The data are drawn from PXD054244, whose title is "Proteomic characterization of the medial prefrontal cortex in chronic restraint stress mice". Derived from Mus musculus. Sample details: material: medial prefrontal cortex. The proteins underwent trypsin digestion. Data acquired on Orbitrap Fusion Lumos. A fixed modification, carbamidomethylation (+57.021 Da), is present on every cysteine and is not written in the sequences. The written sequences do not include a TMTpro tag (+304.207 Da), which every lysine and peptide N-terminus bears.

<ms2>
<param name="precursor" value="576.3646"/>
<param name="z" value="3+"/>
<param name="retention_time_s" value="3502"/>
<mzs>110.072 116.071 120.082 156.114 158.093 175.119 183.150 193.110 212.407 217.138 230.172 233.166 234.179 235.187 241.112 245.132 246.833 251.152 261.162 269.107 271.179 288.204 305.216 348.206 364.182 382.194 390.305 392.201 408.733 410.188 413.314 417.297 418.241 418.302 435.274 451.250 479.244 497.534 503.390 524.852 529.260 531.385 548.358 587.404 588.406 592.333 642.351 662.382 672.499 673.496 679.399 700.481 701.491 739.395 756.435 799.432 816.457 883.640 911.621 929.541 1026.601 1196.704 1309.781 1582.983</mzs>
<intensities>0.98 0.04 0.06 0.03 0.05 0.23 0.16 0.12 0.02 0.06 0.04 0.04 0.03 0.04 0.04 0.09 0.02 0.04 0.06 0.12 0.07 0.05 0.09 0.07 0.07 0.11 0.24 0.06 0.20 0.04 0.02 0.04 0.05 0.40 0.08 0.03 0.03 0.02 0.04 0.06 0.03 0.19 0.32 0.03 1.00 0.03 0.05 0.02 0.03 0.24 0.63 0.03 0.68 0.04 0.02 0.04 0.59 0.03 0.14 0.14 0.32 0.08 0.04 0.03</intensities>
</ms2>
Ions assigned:
175.119,y1
288.204,y2
435.274,y3
548.358,y4
679.399,y5
816.457,y6
408.733,y6(2+)
929.541,y7
1026.601,y8
1196.704,y10
1309.781,y11
418.302,b1
531.385,b2
588.406,b3
701.491,b4
911.621,b6
524.852,b7(2+)
158.093,y1-NH3
271.179,y2-NH3
418.241,y3-NH3
799.432,y6-NH3
390.305,a1
503.390,a2
673.496,a4
217.138,int ML-CO
233.166,int LF-CO
241.112,int HM-CO
245.132,int ML
251.152,int IH
261.162,int LF
269.107,int HM
348.206,int PIH
382.194,int IHM
392.201,int MLF
479.244,int PIHM
529.260,int HMLF
592.333,int PIHML
739.395,int PIHMLF
110.072,imm. H
120.082,imm. F
305.216,cleaved tag
Likeliest peptide: LIGLPIHMLFLR
How sure: 99%
Molecular formula: C77[13C]7H140N18[15N]2O16S; Error: +3.9 ppm; Bonds covered: 11 of 11; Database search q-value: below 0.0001; From protein: Uncharacterized protein (2310061I04Rik, Q3UM69); Position in protein: 256-267; Observed mass: 1726.072 Da; Residues the ladder does not order: none